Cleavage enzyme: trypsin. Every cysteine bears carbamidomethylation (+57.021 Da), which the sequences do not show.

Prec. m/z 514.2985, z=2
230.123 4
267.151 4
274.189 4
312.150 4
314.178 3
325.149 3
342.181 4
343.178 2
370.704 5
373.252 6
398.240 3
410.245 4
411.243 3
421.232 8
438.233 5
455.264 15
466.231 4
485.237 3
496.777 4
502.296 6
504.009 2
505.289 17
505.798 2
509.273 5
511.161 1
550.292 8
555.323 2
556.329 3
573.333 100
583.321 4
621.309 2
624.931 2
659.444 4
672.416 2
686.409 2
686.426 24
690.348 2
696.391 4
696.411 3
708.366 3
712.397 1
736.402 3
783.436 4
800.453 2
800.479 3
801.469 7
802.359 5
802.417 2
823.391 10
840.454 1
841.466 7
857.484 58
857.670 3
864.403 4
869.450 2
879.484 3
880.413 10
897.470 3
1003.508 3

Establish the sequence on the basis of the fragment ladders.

For precursor m/z 514.2985 and charge 2+: neutral mass 1026.582 Da.

The y ions, taken from the C-terminus, build up from water plus a proton (19.018):
y2 274.189: +255.171 = a mass that would fit R + V
y3 373.252: +99.063 = V
y4 502.296: +129.044 = E
y5 573.333: +71.037 = A
y6 686.426: +113.093 = L/I
y7 800.453: +114.027 = N
y8 857.484: +57.031 = G
From the last y ion to the whole peptide (MH+): 170.11 = a mass that would fit A + V, or G + L/I

b ions read from the N-terminal end; the starting point is a proton (1.007):
b ion 342.181: +341.174 = a gap, left open
b ion 455.264: +113.083 = L/I

These steps get as far as [170.11 Da]GNLAEV[255.171 Da], leaving the gaps open. Read L as L or I.

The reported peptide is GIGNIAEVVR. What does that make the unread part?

- GI: calculated 170.106, observed 170.11
- VR: calculated 255.170, observed 255.171
The peptide's calculated mass is 1026.582 Da.

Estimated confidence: 0.99
Marked peaks: y(2)+ (274.189), b(4)-NH3+ (325.149), b(4)+ (342.181), y(3)+ (373.252), internal IGNI (398.240), b(5)-NH3+ (438.233), b(5)+ (455.264), y(4)+ (502.296), p-H2O++ (505.289), b(6)-NH3+ (509.273), y(5)-H2O+ (555.323), y(5)+ (573.333), y(6)+ (686.426), b(8)-H2O+ (736.402), y(7)-NH3+ (783.436), y(7)+ (800.453), y(8)-NH3+ (840.454), y(8)+ (857.484)